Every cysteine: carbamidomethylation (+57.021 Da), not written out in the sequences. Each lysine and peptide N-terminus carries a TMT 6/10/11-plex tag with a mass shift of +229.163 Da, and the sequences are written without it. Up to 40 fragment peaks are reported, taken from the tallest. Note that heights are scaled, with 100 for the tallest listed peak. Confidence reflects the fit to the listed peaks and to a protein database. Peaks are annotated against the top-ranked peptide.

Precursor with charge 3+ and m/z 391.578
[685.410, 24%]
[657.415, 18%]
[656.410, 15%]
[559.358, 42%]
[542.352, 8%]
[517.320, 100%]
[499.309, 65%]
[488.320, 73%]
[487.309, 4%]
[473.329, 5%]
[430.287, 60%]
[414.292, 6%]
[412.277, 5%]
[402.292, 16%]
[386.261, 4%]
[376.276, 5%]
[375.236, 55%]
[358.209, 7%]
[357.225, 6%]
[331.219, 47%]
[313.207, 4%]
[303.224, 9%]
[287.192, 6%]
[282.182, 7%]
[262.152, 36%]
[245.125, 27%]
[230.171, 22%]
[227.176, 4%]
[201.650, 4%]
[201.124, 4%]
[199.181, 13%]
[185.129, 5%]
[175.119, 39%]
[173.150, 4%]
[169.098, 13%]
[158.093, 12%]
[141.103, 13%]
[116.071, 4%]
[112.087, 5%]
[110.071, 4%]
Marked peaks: 112.09 [immonium R-17]; 141.10 [int(PA-28)]; 158.09 [y1-17]; 169.10 [int(PA)]; 175.12 [y1]; 185.13 [int(AL)]; 199.18 [int(LI-28)]; 201.12 [int(IS)]; 227.18 [int(LI)]; 230.17 [intact tag]; 245.13 [y2-17]; 262.15 [y2]; 282.18 [int(PAL)]; 303.22 [a1]; 331.22 [b1]; 357.23 [y3-18]; 358.21 [y3-17]; 375.24 [y3]; 402.29 [a2]; 412.28 [b2-18]; 430.29 [b2]; 488.32 [y4]; 499.31 [b3-18]; 517.32 [b3]; 559.36 [y5]; 656.41 [y6]; 657.42 [a5]; 685.41 [b5]
Best candidate: TVSPALISR (confidence 99%)
Modified residues: only the fixed ones
Chemical formula: C49[13C]4H94N13[15N]O15
Theoretical neutral mass: 1171.7128 Da
Share of listed intensity explained: 93%
Cleavages seen: 8 of 8
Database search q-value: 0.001
Protein match: Cullin-associated NEDD8-dissociated protein 1 (CAND1, Q86VP6)
Position in protein: 374-382
Taxon: Homo sapiens
Residues the ladder does not order: none

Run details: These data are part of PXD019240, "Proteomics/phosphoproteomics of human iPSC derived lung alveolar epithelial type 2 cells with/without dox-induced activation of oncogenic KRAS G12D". The sample material stems from Homo sapiens. Conditions of this sample: strain: iPSC line with NKX2-1 GFP and SFTPC tdTomato reporters; material: iPSC-derived alveolar epithelial type 2 cells; genotype: doxycycline-inducible KRAS G12D in AAVS1; extract: whole proteome; tmt mix: doxycycline vs vehicle. Peptides were produced with trypsin as the protease. Instrument | Q Exactive HF-X. The peak lists were processed by MaxQuant, which moves fragments of known charge to their 1+ m/z.